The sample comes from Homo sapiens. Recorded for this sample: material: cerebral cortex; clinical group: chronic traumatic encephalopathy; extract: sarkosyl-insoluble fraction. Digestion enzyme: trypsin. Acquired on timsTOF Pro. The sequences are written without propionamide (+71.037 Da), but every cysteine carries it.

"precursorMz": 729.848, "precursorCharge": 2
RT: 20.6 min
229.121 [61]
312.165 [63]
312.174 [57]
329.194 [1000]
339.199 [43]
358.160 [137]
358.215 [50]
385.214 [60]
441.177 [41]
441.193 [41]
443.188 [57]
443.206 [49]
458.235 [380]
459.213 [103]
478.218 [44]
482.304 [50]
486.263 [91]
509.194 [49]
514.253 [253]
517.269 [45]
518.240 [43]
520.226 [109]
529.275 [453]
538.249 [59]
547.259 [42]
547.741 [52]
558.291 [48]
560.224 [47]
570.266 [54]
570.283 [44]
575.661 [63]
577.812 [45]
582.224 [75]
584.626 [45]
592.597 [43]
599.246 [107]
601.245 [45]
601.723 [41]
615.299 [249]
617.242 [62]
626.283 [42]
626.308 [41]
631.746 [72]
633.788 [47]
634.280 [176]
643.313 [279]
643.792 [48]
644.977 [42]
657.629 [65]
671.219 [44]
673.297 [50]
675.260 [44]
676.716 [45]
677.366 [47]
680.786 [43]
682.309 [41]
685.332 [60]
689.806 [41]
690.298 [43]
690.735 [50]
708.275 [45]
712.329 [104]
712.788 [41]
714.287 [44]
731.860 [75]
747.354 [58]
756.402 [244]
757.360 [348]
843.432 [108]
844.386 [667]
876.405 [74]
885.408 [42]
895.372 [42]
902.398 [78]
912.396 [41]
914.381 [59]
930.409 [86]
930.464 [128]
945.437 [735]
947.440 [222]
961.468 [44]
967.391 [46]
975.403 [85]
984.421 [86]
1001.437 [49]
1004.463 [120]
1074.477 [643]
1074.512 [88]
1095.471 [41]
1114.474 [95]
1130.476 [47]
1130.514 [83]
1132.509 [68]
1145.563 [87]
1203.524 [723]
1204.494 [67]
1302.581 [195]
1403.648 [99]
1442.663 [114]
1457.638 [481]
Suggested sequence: GVVEETSNNAEPGR
P(correct): 99%
Modified residues: none | Chemical formula: C58H95N19O25 | Calculated monoisotopic mass: 1457.6746 Da | Backbone bonds with an ion: 10 of 13 | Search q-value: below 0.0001 | Organism: Homo sapiens | Neutral mass: 1457.681 Da
Labelled peaks:
- y3, 329.194
- y4, 458.235
- y5, 529.275
- y6, 643.313
- y7, 757.360
- y8, 844.386
- y9, 945.437
- y10, 1074.477
- y11, 1203.524
- y12, 1302.581
- b4, 385.214
- b5, 514.253
- b6, 615.299
- b9, 930.409
- b10, 1001.437
- b11, 1130.514
- y3-17, 312.165
- y6-17, 626.283
- b9-18, 912.396
- b10-17, 984.421
- int(VEE), 358.160